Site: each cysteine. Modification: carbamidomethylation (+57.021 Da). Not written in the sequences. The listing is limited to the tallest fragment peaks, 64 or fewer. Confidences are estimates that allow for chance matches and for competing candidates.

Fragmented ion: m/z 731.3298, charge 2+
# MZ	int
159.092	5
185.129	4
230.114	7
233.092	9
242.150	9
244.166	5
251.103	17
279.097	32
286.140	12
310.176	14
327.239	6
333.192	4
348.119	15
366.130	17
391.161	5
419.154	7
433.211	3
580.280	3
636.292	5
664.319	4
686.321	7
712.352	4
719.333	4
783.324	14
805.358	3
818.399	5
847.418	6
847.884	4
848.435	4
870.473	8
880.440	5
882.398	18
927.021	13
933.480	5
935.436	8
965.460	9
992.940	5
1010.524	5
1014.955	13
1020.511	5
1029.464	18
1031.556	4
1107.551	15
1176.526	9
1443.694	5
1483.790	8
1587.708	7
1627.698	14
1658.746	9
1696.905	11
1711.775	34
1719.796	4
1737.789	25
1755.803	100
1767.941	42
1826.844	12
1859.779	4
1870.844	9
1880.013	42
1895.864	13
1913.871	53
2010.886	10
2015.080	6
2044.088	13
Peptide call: ADVFFVM[+15.9949]SGMWR
Chance of being right: 0.90
Alternatives: none close
Elemental formula: C67H96N16O17S2
Calculated monoisotopic mass: 1460.6581 Da
Backbone bonds with an ion: 5 of 11
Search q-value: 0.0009
Explained peaks:
imm W	159.092
b(3)	286.140
b(4)	433.211
b(5)	580.280
y(5)	636.292
y(6)-CH4SO	719.333
y(6)	783.324
y(7)-CH4SO	818.399
y(7)	882.398
y(8)-CH4SO	965.460
y(8)	1029.464
y(9)	1176.526

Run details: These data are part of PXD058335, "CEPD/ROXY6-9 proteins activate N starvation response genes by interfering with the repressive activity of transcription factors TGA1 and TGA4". Material from Arabidopsis thaliana was analysed. The sample: strain: Col-0; material: root; treatment: biotin 150 µM, 1 h; extract: streptavidin pull-down of biotinylated proteins. Enzymatic digestion was performed using trypsin. Instrument: Q Exactive HF. The peak lists were processed by MaxQuant, which moves fragments of known charge to their 1+ m/z.